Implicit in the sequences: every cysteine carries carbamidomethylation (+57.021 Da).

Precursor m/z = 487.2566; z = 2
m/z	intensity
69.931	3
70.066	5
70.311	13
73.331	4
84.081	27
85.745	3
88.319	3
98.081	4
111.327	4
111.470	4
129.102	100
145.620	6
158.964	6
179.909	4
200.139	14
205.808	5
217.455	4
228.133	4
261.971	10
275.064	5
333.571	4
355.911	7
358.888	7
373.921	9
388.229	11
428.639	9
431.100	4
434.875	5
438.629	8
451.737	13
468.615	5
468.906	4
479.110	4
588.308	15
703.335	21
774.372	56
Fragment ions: 84.081 is imm K-NH3, 200.139 is b2, 388.229 is y4, 451.737 is y9^2+, 588.308 is y6, 703.335 is y7, 774.372 is y8
Plausible peptides:
- AKADAEAAAR	0.99
Molecular formula: C39H68N14O15; Share of listed intensity explained: 38%; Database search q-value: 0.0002; From protein: Protein involved in gliding motility SprD (SAMN05444388_108159, A0A1M5RII7); Residues: 1235-1244; Organism: Flavobacterium johnsoniae; Residues the ladder does not order: A5-E6, A7-R10

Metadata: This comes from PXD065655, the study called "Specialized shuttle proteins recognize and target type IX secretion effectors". Sample origin: Flavobacterium johnsoniae. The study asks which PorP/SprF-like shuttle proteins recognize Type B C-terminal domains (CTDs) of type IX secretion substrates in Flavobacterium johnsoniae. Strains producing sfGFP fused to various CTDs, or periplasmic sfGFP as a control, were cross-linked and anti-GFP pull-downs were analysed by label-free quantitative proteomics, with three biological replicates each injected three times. Conditions of this sample: strain: CJ1827 (streptomycin-resistant derivative of ATCC 17061); material: cell lysate; medium: Casitone Yeast Extract (CYE); extract: anti-GFP co-immunoprecipitation after DSSO cross-linking. Proteolysis was carried out with trypsin. Instrument used: Q Exactive Plus. These are deconvoluted peaks, so an ion of higher charge, the precursor included, can appear at its 1+ m/z.